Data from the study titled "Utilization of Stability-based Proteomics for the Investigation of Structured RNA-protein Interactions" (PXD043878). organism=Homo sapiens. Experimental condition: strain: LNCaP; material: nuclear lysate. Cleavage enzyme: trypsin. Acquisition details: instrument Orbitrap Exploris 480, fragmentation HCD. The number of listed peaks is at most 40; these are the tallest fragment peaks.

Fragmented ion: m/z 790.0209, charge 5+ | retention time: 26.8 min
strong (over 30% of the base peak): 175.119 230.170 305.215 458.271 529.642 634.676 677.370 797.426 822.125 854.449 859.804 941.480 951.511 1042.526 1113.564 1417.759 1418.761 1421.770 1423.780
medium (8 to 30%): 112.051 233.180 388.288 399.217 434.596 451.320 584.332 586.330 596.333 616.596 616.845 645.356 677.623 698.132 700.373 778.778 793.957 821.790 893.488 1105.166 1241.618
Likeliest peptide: [TMTpro]-GPPRPRPAPAVGEAEDK[TMTpro]ENQQATSGPNQPSVR
ID confidence: very strong
Monoisotopic mass: 3945.0702 Da
Share of listed intensity explained: 61%
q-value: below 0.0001
Source protein: Y-box-binding protein 3 (YBX3, P16989)
Residues the ladder does not order: G1-A10, V11-E13, A14-E15, P29-V31
Peak identities: 175.12 = y1, 305.22 = intact tag, 399.22 = y7++, 434.60 = b10+++, 458.27 = y4, 529.64 = b13+++, 586.33 = y5, 596.33 = b15+++, 634.68 = b16+++, 700.37 = y6, 778.78 = b17+++, 793.96 = b13++, 797.43 = y7, 821.79 = b18+++, 822.13 = b18+++ 13C, 854.45 = y8, 859.80 = b19+++, 941.48 = y9, 951.51 = b16++, 1042.53 = y10, 1113.56 = y11, 1241.62 = y12